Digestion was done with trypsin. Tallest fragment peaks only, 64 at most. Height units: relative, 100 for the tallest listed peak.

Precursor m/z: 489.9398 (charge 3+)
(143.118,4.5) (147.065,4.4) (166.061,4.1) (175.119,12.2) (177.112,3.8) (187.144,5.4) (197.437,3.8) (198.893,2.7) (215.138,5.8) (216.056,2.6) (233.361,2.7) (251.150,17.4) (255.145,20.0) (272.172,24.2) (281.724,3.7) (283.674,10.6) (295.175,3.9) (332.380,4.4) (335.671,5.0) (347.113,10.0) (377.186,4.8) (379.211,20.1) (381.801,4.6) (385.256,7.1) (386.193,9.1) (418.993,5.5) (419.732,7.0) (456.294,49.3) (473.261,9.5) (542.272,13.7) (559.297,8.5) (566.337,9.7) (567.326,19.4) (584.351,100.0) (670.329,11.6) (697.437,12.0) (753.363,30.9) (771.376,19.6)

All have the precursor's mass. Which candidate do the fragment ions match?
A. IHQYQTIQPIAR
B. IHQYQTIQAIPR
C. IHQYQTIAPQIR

Final answer: B, IHQYQTIQAIPR.

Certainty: 0.99
Annotation:
175.119 → y1
187.144 → internal TI-CO
215.138 → internal TI
251.150 → b2
255.145 → y2-NH3
272.172 → y2
335.671 → b5 2+
377.186 → b6-H2O 2+
379.211 → b3
385.256 → y3
386.193 → b6 2+
456.294 → y4
542.272 → b4
567.326 → y5-NH3
584.351 → y5
670.329 → b5
697.437 → y6
753.363 → b6-H2O
771.376 → b6